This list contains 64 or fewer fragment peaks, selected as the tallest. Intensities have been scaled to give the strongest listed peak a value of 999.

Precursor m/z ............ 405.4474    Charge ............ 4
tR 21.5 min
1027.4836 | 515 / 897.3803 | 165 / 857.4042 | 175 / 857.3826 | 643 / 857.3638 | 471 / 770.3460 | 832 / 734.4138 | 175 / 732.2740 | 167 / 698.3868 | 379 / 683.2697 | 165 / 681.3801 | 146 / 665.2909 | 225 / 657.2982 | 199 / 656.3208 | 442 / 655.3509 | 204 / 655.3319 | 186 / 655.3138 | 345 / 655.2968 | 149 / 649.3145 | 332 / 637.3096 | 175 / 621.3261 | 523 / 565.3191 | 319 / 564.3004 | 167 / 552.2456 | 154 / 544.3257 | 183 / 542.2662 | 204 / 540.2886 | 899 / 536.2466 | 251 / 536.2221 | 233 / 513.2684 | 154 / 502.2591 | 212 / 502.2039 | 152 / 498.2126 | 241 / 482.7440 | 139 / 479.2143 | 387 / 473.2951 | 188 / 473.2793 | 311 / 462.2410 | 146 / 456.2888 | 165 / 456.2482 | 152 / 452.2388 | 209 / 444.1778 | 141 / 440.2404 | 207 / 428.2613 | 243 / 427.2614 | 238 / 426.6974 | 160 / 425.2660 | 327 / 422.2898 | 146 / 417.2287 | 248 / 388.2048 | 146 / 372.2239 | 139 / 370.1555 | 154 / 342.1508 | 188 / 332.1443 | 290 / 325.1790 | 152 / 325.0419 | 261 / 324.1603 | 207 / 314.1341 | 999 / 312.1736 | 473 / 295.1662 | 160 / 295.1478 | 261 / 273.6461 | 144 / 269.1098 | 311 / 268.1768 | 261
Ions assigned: 312.1736 = y2, 425.2660 = y3, 540.2886 = y4, 655.3138 = y5, 770.3460 = y6, 857.3826 = y7, 324.1603 = y8³⁺, 1027.4836 = y9, 649.3145 = b6, 482.7440 = b9²⁺, 295.1478 = y2-NH3, 637.3096 = y5-H2O, 621.3261 = a6, 479.2143 = int. GHHF
Proposed peptides: {"IGHHFGLSDDDIHR": "near certain"}
Elemental formula: C70H103N23O22 | Calculated mass: 1617.7648 Da | Explained intensity: 35% | Bonds covered: 8 of 13 | Protein match: Acetylglutamate kinase (CCNA_03597, A0A0H3CCM0) | Location: 115-128 | Species: Caulobacter vibrioides | Specificity: one end was not made by the enzyme | Residues whose order the peaks leave open: I1-F5, H13-R14

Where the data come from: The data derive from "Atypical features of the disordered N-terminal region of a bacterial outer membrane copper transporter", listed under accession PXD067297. This one is from Caulobacter vibrioides NA1000. Sample details: strain: NA1000; medium: PYE. Cleavage enzyme: trypsin. Note that the instrument was timsTOF Pro.